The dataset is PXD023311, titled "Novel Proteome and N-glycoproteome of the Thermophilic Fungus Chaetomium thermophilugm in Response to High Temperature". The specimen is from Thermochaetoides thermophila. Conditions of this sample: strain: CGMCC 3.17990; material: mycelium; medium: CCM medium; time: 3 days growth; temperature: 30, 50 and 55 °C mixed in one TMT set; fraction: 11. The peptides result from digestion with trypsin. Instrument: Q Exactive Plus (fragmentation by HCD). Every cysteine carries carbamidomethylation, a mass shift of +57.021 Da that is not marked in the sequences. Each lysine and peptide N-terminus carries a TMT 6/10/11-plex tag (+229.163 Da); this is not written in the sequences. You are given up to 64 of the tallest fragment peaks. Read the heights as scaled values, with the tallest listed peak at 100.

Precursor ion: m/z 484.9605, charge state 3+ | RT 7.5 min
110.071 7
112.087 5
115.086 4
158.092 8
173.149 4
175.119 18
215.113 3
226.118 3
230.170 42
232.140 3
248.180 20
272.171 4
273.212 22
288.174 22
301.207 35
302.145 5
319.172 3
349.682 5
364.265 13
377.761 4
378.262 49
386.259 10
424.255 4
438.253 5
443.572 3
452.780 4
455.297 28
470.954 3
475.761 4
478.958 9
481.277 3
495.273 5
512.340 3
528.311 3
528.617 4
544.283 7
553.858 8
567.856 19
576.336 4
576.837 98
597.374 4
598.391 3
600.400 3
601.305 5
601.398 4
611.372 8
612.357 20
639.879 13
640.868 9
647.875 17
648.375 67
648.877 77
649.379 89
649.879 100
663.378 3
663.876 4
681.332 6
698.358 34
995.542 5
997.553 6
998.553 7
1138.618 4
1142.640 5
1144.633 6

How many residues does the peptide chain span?
A total of 10 residues.

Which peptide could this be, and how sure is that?
1) APKPGPQSGR (confidence 0.99)

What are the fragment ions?
m/z 175.119: y1
m/z 232.140: y2
m/z 319.172: y3
m/z 544.283: y5
m/z 601.305: y6
m/z 698.358: y7
m/z 349.682: y7^2+
m/z 528.311: y8^2+
m/z 576.837: y9^2+
m/z 301.207: b1
m/z 378.262: b3^2+
m/z 455.297: b5^2+
m/z 567.856: b7^2+
m/z 611.372: b8^2+
m/z 639.879: b9^2+
m/z 158.092: y1-NH3
m/z 215.113: y2-NH3
m/z 302.145: y3-NH3
m/z 681.332: y7-NH3
m/z 273.212: a1
m/z 478.958: parent-H2O^3+
m/z 512.340: int KPG
m/z 112.087: immonium R-NH3
m/z 230.170: tag ion

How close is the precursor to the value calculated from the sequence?
The calculated value is m/z 484.9611, and the resulting error is -1.2 ppm.

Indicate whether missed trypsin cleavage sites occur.
No missed sites.

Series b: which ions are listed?
b1, b3, b5, b7, b8 and b9.